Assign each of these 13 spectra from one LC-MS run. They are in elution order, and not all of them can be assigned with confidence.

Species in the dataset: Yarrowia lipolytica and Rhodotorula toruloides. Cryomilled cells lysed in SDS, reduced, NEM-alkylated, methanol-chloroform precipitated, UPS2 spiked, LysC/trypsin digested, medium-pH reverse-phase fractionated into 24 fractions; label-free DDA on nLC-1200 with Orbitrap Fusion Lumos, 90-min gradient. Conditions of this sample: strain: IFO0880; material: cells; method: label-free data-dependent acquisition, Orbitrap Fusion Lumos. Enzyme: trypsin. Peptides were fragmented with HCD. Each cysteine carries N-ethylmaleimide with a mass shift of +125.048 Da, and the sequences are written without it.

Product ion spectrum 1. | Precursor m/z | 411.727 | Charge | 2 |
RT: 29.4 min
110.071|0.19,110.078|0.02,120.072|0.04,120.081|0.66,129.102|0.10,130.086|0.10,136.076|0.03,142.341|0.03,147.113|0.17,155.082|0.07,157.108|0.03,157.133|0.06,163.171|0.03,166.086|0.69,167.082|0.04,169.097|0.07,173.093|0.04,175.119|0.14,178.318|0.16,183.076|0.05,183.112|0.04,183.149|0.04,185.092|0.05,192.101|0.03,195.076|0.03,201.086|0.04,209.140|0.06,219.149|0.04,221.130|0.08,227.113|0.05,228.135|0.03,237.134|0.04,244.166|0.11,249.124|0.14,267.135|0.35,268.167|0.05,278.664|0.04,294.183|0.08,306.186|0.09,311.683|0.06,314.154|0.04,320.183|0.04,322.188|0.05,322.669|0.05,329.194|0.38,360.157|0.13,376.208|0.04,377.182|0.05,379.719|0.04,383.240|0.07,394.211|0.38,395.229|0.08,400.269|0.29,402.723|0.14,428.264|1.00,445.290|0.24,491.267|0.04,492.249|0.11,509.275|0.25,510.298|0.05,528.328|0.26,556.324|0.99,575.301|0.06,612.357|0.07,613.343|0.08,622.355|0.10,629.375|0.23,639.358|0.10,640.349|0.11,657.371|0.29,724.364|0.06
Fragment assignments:
166.09,y1 +F
267.14,y2 +T
329.19,b3 +RTA
428.26,b4 +V
556.32,b5 +Q
278.66,b5^2+
657.37,b6 +T
249.12,y2-H2O
377.18,y3-H2O
639.36,b6-H2O
640.35,b6-NH3
320.18,b6-H2O^2+
400.27,a4
528.33,a5
629.38,a6
402.72,p-H2O^2+
155.08,internal-TA-H2O
173.09,internal-TA
228.14,internal-VQ
120.08,imm(F)
Best match: RTAVQTF (prob. 0.85); alternatively other (prob. 0.15)

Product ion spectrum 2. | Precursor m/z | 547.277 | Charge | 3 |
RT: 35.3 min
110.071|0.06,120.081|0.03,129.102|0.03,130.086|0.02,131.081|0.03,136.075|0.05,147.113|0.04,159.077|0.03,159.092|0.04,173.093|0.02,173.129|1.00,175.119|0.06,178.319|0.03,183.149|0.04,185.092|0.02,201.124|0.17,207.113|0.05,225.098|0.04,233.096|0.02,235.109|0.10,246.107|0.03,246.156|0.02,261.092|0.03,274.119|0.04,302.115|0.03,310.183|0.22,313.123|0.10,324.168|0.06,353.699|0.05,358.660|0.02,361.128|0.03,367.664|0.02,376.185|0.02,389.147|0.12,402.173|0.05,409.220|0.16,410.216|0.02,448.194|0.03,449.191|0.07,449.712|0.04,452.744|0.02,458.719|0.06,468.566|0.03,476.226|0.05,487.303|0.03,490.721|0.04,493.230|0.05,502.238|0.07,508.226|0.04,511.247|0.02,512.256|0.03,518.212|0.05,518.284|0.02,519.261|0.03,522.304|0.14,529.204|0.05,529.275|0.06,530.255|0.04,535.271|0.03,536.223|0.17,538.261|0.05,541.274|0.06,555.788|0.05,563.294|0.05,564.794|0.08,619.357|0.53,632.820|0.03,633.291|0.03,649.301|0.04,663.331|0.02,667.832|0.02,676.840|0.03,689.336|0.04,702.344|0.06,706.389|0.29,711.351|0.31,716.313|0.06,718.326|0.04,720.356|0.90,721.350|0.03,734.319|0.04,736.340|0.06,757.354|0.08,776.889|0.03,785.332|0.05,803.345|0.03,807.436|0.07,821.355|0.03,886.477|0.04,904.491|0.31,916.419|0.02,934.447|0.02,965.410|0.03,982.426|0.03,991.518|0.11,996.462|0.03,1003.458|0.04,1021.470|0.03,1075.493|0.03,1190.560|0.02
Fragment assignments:
175.12,y1 +R
246.16,y2 +A
409.22,y3 +Y
522.30,y4 +L
619.36,y5 +P
310.18,y5^2+
706.39,y6 +S
353.70,y6^2+
807.44,y7 +T
904.49,y8 +P
452.74,y8^2+
991.52,y9 +S
564.79,y10^2+ +H
676.84,y12^2+ +AH[+15.9949]
720.36,y13^2+ +S
201.12,b2 +SL
649.30,b6
736.34,b7 +S
934.45,b9 +PT
1021.47,b10 +S
886.48,y8-H2O
555.79,y10-H2O^2+
667.83,y12-H2O^2+
711.35,y13-H2O^2+
718.33,b7-H2O
458.72,b9-H2O^2+
1003.46,b10-H2O
502.24,b10-H2O^2+
173.13,a2
541.27,p-H2O^3+
131.08,internal-SA-CO
159.08,internal-SA
185.09,internal-SP
207.11,internal-YA-CO
225.10,internal-AH[+15.9949]
235.11,internal-YA
449.19,internal-SAH[+15.9949]H
110.07,imm(H)
136.08,imm(Y)
Best match: SLSAH[+15.9949]HSPTSPLYAR (prob. 0.70); alternatively other (prob. 0.30)

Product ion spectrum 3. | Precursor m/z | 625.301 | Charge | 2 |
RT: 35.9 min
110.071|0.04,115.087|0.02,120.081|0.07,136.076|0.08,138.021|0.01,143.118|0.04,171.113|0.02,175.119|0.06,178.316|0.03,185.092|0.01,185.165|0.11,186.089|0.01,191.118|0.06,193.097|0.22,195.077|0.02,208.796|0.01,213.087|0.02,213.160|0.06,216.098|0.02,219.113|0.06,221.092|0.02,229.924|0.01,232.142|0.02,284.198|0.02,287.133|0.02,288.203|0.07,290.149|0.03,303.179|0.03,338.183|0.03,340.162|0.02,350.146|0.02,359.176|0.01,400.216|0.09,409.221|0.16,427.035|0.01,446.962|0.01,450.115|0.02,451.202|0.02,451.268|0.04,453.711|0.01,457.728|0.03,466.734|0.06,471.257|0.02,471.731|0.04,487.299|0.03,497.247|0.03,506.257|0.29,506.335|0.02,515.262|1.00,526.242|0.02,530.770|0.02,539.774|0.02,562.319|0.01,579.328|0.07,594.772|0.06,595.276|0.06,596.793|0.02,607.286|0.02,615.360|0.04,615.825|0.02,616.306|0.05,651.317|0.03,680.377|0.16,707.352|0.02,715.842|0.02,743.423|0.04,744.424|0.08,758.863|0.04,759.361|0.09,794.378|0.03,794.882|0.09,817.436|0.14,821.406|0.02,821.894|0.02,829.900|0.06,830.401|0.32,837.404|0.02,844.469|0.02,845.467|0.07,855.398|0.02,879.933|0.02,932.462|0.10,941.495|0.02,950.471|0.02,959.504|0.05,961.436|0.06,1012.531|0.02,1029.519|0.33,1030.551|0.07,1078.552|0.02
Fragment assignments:
175.12,y1 +R
338.18,y2 +Y
451.27,y3 +L
579.33,y4 +Q
680.38,y5 +T
817.44,y6 +H
409.22,y6^2+
932.46,y7 +D
466.73,y7^2+
1029.52,y8 +P
515.26,y8^2+
596.79,y9^2+ +Y
221.09,b2 +GY
400.22,y6-H2O^2+
457.73,y7-H2O^2+
506.26,y8-H2O^2+
193.10,a2
290.15,a3
616.31,p-H2O^2+
185.09,internal-PD-CO
213.09,internal-PD
350.15,internal-PDH
110.07,imm(H)
136.08,imm(Y)
Best match: GYPDHTQLYR (prob. 0.99)

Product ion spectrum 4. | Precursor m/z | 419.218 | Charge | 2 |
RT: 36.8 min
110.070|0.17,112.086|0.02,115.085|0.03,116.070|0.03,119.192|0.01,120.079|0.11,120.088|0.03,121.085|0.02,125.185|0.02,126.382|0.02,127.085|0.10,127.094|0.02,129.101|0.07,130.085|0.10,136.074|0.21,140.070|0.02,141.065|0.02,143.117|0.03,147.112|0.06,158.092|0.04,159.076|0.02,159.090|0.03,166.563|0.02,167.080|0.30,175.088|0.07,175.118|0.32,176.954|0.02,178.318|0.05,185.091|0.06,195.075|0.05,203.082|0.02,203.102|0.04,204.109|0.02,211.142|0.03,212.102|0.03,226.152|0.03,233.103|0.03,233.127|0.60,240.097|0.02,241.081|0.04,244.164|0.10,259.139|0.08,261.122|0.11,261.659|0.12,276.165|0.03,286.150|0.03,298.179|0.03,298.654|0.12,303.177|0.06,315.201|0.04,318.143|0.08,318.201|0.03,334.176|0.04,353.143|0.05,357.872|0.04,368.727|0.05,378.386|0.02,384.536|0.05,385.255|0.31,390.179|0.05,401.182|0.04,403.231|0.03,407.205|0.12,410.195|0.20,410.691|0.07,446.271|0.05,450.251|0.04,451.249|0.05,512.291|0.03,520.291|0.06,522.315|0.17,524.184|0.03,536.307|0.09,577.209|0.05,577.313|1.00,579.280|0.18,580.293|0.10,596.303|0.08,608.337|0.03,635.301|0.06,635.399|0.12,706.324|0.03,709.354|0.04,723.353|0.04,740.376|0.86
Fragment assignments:
175.12,y1 +R
276.17,y2 +T
407.21,y3 +M
520.29,y4 +I
577.31,y5 +G
740.38,y6 +Y
261.12,b2 +PY
318.14,b3 +G
158.09,y1-NH3
259.14,y2-NH3
390.18,y3-NH3
723.35,y6-NH3
233.13,a2
334.18,internal-YGI
112.09,imm(R-NH3)
136.07,imm(Y)
Best match: PYGIMTR (prob. 0.99)

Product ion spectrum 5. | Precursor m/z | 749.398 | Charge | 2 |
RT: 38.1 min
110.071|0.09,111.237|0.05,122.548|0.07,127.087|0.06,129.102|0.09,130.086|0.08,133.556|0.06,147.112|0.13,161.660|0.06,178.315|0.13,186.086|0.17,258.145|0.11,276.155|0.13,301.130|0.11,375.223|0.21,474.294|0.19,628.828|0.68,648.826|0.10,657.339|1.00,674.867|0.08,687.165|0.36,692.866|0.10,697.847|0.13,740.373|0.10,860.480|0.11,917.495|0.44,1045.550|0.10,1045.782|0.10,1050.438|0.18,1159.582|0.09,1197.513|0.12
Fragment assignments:
147.11,y1 +K
276.16,y2 +E
375.22,y3 +V
474.29,y4 +V
860.48,y8
917.50,y9 +G
1045.55,y10 +Q
1159.58,y12 +GG
628.83,y13^2+ +P
657.34,y14^2+ +G
692.87,y15^2+ +A
129.10,y1-H2O
130.09,y1-NH3
258.15,y2-H2O
648.83,y14-NH3^2+
186.09,internal-GQ
Best match: LAGPGGQGGETVVVEK (prob. 0.99)

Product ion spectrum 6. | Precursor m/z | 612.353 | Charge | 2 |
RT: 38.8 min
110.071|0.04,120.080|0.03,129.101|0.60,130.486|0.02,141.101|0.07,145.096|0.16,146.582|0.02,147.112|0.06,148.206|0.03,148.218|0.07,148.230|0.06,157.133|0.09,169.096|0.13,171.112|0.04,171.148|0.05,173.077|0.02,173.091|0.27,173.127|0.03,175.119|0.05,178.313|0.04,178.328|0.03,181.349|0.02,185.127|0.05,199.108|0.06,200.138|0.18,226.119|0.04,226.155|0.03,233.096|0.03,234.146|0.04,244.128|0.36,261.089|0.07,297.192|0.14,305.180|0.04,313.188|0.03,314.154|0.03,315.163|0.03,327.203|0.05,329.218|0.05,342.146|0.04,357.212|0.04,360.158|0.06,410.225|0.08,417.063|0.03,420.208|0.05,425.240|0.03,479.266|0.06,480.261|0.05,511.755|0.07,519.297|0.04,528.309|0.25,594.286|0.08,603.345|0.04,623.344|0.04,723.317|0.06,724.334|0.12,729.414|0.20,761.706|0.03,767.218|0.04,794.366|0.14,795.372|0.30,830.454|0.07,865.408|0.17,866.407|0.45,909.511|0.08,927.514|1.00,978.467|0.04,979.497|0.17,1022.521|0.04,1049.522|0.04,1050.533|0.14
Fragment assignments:
147.11,y1 +K
234.15,y2 +S
305.18,y3 +A
420.21,y4 +D
729.41,y7 +PIV
830.45,y8 +T
927.51,y9 +P
528.31,y10^2+ +K
169.10,b2 +PA
297.19,b3 +K
129.10,y1-H2O
909.51,y9-H2O
519.30,y10-H2O^2+
141.10,a2
603.35,p-H2O^2+
327.20,internal-KPT
425.24,internal-PIVD
Best match: PAKPTPIVDASK (prob. 0.99)

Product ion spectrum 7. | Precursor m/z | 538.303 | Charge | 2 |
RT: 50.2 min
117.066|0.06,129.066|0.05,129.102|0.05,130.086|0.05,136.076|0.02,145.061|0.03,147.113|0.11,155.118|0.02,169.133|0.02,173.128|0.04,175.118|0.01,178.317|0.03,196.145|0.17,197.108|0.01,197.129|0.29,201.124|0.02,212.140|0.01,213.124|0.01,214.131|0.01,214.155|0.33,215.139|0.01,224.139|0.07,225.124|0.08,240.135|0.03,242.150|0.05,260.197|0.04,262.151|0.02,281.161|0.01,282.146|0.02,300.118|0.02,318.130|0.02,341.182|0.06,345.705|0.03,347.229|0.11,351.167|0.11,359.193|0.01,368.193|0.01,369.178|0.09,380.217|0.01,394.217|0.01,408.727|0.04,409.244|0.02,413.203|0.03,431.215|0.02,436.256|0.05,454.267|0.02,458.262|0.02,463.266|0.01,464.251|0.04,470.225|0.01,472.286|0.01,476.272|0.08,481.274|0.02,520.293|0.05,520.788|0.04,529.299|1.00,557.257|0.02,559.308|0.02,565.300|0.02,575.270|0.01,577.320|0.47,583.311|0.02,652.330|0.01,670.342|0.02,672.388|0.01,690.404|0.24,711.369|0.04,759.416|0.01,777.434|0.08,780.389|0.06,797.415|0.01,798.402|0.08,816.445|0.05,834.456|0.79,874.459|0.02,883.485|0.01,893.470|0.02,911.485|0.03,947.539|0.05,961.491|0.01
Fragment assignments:
147.11,y1 +K
260.20,y2 +I
347.23,y3 +S
476.27,y4 +E
577.32,y5 +T
690.40,y6 +I
345.71,y6^2+
777.43,y7 +S
834.46,y8 +G
947.54,y9 +I
242.15,b2 +QI
129.10,y1-H2O
130.09,y1-NH3
458.26,y4-H2O
559.31,y5-H2O
672.39,y6-H2O
380.22,y7-H2O^2+
816.45,y8-H2O
408.73,y8-H2O^2+
224.14,b2-H2O
225.12,b2-NH3
281.16,b3-H2O
282.15,b3-NH3
368.19,b4-H2O
369.18,b4-NH3
481.27,b5-H2O
583.31,b6-NH3
711.37,b7-H2O
798.40,b8-H2O
911.49,b9-H2O
214.16,a2
529.30,p-H2O^2+
117.07,internal-GS-CO
145.06,internal-GS
173.13,internal-SI-CO
197.13,internal-IT-H2O
201.12,internal-SI
215.14,internal-IT
300.12,internal-TES-H2O
318.13,internal-TES
359.19,internal-GSIT
431.22,internal-SITE
Best match: QIGSITESIK (prob. 0.99)

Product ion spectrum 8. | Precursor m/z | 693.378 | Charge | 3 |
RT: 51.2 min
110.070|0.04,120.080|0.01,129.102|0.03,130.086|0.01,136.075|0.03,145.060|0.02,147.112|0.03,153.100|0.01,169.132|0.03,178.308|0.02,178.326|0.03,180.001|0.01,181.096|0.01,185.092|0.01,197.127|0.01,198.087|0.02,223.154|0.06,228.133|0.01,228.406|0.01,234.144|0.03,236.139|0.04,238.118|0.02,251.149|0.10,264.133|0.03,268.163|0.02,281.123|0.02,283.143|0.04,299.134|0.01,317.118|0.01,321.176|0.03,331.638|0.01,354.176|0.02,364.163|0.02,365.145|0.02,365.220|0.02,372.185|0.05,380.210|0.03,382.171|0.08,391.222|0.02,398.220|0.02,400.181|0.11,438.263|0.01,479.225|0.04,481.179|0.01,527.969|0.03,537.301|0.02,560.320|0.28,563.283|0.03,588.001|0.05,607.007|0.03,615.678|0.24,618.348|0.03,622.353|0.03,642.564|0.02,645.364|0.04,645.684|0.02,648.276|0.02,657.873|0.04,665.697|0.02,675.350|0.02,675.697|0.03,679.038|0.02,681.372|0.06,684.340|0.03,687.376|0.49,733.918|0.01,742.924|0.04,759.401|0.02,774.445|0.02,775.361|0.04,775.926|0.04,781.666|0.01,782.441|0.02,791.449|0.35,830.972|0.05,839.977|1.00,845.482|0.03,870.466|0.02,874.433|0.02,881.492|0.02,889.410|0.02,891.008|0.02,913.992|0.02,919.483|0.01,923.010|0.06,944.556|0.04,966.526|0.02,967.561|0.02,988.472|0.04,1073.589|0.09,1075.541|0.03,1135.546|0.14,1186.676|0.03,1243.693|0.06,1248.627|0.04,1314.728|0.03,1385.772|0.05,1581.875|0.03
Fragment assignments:
147.11,y1 +K
234.14,y2 +S
321.18,y3 +S
618.35,y6 +PTV
774.45,y7 +R
845.48,y8 +A
944.56,y9 +V
1073.59,y10 +E
537.30,y10^2+
1186.68,y11 +I
1243.69,y12 +G
622.35,y12^2+
1314.73,y13 +A
657.87,y13^2+
1385.77,y14 +A
742.92,y15^2+ +V
791.45,y16^2+ +P
839.98,y17^2+ +P
645.36,y20^3+ +AT[-18.0106]T
145.06,b2 +GS
299.13,b4 +AT[-18.0106]
400.18,b5 +T
129.10,y1-H2O
130.09,y1-NH3
733.92,y15-H2O^2+
782.44,y16-H2O^2+
830.97,y17-H2O^2+
881.49,y18-H2O^2+
198.09,b3-H2O
281.12,b4-H2O
382.17,b5-H2O
479.23,b6-H2O
675.35,b8-H2O
874.43,b11-H2O
870.47,b19-H2O^2+
913.99,b20-H2O^2+
372.19,a5
687.38,p-H2O^3+
169.13,internal-PV-CO
185.09,internal-T[-18.0106]T
197.13,internal-PV
268.16,internal-PVA
365.22,internal-PPVA
Best match: GSAT[-18.0106]TPPVAAGIEVARPTVSSK (prob. 0.45); alternatively GSATT[-18.0106]PPVAAGIEVARPTVSSK (prob. 0.40); alternatively other (prob. 0.15)
The site of the modification is ambiguous.

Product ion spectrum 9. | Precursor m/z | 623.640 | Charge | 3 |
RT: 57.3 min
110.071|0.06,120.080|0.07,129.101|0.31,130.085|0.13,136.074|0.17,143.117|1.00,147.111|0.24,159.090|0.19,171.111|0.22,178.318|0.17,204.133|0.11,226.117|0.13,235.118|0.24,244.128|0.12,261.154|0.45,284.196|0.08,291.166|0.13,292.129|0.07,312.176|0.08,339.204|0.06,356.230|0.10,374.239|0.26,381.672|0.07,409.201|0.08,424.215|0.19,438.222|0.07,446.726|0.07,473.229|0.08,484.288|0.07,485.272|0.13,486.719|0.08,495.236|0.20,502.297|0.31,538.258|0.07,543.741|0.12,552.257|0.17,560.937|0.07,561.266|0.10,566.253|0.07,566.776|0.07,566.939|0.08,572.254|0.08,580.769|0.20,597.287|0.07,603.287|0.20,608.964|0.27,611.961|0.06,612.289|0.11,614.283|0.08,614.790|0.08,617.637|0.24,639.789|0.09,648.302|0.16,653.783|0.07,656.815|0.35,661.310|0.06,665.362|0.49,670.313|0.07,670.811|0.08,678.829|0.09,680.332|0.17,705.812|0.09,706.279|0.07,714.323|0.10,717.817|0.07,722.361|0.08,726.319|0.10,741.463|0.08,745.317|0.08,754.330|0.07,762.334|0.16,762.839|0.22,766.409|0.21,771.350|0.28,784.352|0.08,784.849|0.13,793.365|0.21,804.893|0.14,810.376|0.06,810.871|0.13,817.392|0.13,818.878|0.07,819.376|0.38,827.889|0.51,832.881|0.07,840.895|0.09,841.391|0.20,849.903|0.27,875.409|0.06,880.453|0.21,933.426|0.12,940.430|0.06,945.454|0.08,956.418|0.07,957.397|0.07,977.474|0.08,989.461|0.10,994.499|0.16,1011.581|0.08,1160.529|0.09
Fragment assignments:
147.11,y1 +K
261.15,y2 +N
374.24,y3 +I
502.30,y4 +Q
665.36,y5 +Y
766.41,y6 +T
880.45,y7 +N
994.50,y8 +N
793.37,y13^2+
849.90,y14^2+ +I
566.94,y14^3+
171.11,b2 +GL
284.20,b3 +I
762.33,b7
875.41,b8 +L
989.46,b9 +N
129.10,y1-H2O
130.09,y1-NH3
244.13,y2-NH3
356.23,y3-H2O
484.29,y4-H2O
485.27,y4-NH3
977.47,y8-NH3
784.35,y13-H2O^2+
784.85,y13-NH3^2+
840.90,y14-H2O^2+
841.39,y14-NH3^2+
745.32,b7-NH3
143.12,a2
617.64,p-H2O^3+
339.20,internal-PQL
136.07,imm(Y)
Best match: GLINDPQLNNTYQINK plus an aluminium ion in place of three protons (+23.958 Da), site not determined (prob. 0.90)

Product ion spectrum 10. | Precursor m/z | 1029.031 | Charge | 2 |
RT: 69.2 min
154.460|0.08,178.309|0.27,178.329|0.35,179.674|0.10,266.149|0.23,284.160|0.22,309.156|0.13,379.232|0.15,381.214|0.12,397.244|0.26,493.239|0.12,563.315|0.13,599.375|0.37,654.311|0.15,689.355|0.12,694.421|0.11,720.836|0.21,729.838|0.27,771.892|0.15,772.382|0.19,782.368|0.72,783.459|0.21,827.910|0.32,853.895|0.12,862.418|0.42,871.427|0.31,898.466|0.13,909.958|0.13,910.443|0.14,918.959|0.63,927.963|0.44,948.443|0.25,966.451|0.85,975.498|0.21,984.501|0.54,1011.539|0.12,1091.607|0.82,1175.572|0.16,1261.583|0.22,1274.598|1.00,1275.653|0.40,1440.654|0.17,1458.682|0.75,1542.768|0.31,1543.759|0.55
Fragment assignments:
599.38,y6
783.46,y8 +PS
1091.61,y11 +PPN
654.31,b6
782.37,b7 +Q
966.45,b9 +PS
1274.60,b12 +PPN
1458.68,b14 +PS
827.91,b16^2+ +PV
871.43,b17^2+ +S
927.96,b18^2+ +L
984.50,b19^2+ +L
948.44,b9-H2O
720.84,b14-H2O^2+
862.42,b17-H2O^2+
918.96,b18-H2O^2+
975.50,b19-H2O^2+
266.15,internal-SPV-H2O
284.16,internal-SPV
309.16,internal-PPN
381.21,internal-PSPV
397.24,internal-PVSL
493.24,internal-PSPPN
Best match: KPDPSEQPSPPNPSPVSLLA (prob. 0.90)

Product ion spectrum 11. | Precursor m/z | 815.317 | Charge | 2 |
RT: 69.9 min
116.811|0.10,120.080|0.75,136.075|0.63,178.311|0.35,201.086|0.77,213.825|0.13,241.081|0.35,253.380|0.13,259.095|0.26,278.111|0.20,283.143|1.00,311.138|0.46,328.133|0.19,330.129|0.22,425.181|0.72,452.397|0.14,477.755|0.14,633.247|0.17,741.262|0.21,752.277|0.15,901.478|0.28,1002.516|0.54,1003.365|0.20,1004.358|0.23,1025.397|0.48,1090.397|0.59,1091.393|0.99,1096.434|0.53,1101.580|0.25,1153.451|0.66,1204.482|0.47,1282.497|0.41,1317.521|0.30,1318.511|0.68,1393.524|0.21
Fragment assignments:
311.14,b2 +FY
425.18,b3 +N
1025.40,b8
1096.43,b9 +A
1153.45,b10 +G
1282.50,b11 +E
201.09,y2-H2O
330.13,y3-H2O
1393.52,b12-H2O
283.14,a2
278.11,internal-YN
120.08,imm(F)
136.08,imm(Y)
Best match: FYNLSFDNAGEEEA plus an aluminium ion in place of three protons (+23.958 Da), site not determined (prob. 0.40); alternatively other (prob. 0.60)

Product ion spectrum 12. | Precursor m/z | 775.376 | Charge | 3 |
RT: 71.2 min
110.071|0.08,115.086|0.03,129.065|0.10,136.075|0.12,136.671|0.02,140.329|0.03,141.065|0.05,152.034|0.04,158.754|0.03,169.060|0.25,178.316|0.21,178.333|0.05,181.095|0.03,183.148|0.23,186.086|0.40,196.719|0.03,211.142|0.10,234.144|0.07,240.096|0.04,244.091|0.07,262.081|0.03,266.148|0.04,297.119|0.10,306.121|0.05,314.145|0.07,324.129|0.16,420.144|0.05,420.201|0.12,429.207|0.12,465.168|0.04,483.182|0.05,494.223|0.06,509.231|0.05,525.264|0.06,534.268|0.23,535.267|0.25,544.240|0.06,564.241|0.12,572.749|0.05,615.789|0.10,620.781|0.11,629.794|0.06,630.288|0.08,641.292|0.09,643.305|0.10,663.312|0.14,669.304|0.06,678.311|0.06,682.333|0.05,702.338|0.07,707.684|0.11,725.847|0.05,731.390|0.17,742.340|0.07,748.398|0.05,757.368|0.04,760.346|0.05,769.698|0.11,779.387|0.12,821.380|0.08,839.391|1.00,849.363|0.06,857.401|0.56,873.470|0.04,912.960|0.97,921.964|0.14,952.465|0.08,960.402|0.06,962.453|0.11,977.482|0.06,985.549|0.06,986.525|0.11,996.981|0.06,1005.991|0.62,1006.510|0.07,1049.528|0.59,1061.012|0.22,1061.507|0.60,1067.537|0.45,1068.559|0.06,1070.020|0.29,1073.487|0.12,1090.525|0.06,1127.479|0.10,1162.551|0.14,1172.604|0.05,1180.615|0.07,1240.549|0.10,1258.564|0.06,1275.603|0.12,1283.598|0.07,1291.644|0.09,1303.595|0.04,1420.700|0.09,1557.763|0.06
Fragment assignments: -
Best match: unknown

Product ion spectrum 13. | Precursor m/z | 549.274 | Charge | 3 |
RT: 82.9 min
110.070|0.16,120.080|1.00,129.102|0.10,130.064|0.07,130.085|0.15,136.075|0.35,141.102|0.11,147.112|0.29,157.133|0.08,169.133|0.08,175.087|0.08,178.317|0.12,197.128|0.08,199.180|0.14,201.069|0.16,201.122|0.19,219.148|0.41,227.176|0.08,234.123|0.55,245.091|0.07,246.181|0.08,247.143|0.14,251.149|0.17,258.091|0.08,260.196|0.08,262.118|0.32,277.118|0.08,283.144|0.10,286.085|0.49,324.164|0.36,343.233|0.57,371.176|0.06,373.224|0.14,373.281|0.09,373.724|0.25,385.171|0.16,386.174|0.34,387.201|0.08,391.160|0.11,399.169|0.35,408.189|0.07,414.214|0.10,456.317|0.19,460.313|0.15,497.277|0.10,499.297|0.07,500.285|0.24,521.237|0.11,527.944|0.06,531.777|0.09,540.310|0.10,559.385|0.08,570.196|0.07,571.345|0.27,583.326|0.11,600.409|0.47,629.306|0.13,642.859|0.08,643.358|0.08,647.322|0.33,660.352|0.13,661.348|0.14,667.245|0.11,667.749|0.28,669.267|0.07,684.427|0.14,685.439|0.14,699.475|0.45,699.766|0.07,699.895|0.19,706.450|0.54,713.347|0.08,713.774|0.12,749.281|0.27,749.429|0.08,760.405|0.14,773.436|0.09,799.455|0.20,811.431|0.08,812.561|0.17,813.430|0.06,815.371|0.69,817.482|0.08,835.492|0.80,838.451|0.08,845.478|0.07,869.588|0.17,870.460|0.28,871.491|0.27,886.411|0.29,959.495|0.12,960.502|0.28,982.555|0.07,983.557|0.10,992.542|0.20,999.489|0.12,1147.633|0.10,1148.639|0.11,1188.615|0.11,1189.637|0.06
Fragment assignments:
147.11,y1 +K
246.18,y2 +V
629.31,y5 +MDH
815.37,y7 +GE
408.19,y7^2+
886.41,y8 +A
999.49,y9 +L
387.20,b4
500.29,b5 +L
647.32,b6 +M[+15.9949]
760.41,b7 +L
129.10,y1-H2O
130.09,y1-NH3
583.33,b6-CH4SO
813.43,b8-H2O
870.46,b9-H2O
141.10,a2
527.94,p-CH4SO^3+
110.07,imm(H)
120.08,imm(F)
Best match: PAFALM[+15.9949]LAGEMDHVK (prob. 0.99)